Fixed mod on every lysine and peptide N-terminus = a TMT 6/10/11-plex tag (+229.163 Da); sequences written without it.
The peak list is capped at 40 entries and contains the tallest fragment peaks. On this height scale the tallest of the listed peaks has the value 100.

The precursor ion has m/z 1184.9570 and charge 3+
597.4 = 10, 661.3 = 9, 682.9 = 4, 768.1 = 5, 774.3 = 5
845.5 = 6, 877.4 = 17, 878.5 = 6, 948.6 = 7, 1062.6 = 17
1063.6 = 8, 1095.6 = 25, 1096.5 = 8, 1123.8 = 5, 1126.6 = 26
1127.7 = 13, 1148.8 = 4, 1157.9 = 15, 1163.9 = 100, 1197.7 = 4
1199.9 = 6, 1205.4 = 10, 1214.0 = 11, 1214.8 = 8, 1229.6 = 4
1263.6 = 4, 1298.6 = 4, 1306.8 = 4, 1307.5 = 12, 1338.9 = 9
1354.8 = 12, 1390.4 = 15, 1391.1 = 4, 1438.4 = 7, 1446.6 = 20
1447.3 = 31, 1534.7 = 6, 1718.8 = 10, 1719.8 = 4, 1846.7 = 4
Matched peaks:
  661.3 y5
  774.3 y6
  845.5 y7
  1126.6 y10
  1263.6 y11
  682.9 y12^2+
  1123.8 y20^2+
  1229.6 y22^2+
  1338.9 y24^2+
  877.4 b7
  948.6 b8
  1095.6 b9
  1307.5 b11
  1534.7 b13
  1718.8 b15
  1214.0 b21^2+
  1298.6 b23^2+
  1354.8 b24^2+
  1390.4 b25^2+
  1446.6 b26^2+
  597.4 b5-18
  1205.4 b21-18^2+ or b21-17^2+
  878.5 b7 13C
  1096.5 b9 13C
  1127.7 y10 13C
  1719.8 b15 13C
Top candidate: GAGTVFDAFPDQVAIQLNDTHPALAIPELM[+15.9949]R
Estimated confidence: good, 90%
Elemental formula: C156[13C]4H251N40[15N]O48S
Explained intensity: 55%
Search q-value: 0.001
Source protein: Glycogen phosphorylase, liver form (PYGL, P06737)
Residues: 322-352
Protein's organism: Homo sapiens
Neutral mass: 3551.849 Da
Stretches of unproven order: G1-D7, P10-D11, Q12-V13, A14-I15, Q16-D19, P22-A23, P27-R31

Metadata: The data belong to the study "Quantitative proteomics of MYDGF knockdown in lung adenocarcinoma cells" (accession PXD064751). Species of origin: Homo sapiens. The sample was digested using trypsin. Mass spectrometer: Orbitrap Fusion Lumos. Fragmentation method: CID. Fragment m/z values are accurate only to about 0.5.